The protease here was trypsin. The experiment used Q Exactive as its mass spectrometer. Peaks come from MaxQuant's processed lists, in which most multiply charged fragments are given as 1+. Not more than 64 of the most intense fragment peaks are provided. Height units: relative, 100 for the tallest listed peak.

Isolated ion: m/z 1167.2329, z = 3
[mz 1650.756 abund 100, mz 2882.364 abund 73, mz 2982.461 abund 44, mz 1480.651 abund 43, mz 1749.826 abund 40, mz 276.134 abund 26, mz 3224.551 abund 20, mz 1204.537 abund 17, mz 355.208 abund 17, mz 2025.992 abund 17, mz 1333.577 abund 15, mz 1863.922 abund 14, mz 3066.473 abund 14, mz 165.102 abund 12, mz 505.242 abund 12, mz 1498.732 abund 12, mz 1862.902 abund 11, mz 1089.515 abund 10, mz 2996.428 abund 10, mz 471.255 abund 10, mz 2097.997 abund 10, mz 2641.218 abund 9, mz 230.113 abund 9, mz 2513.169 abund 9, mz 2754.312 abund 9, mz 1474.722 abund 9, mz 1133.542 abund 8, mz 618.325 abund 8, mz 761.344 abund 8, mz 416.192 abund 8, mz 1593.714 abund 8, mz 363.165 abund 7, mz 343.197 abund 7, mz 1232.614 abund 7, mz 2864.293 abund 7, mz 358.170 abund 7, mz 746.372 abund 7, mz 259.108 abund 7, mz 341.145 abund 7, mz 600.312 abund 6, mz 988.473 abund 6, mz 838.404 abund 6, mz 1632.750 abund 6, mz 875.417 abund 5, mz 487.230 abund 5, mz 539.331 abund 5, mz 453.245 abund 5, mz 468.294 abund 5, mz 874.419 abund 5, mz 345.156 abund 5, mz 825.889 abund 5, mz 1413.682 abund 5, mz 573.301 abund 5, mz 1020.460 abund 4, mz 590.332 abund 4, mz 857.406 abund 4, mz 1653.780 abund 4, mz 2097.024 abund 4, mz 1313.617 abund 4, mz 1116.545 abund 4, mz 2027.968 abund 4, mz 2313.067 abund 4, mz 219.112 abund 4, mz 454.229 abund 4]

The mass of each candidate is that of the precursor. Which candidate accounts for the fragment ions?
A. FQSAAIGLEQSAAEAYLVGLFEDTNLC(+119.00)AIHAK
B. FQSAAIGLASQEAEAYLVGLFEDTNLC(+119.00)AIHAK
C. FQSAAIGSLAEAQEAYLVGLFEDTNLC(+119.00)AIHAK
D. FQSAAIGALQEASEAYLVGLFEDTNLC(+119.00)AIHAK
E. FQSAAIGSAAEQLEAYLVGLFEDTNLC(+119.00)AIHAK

FQSAAIGALQEASEAYLVGLFEDTNLC(+119.00)AIHAK, labeled D.

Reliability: probable
Peak labels: 230.11 internal SAA | 259.11 b2-NH3 | 276.13 b2 | 343.20 internal SAAI | 345.16 b3-H2O | 355.21 y3 | 358.17 internal QSAA | 363.17 b3 | 416.19 b4-H2O | 468.29 y4 | 487.23 b5-H2O | 505.24 b5 | 539.33 y5 | 590.33 a6 | 600.31 b6-H2O | 618.33 b6 | 746.37 b8 | 761.34 y6 | 825.89 y14++ | 857.41 y7-NH3 | 874.42 y7 | 875.42 y15++ | 988.47 y8 | 1089.52 y9 | 1204.54 y10 | 1333.58 y11 | 1474.72 b15 | 1480.65 y12 | 1593.71 y13 | 1632.75 y14-H2O | 1650.76 y14 | 1749.83 y15 | 1862.90 y16 | 2025.99 y17 | 2097.02 y18 | 2313.07 y20 | 2513.17 y22 | 2641.22 y23 | 2754.31 y24 | 2882.36 y26 | 3066.47 y28 | 3224.55 y30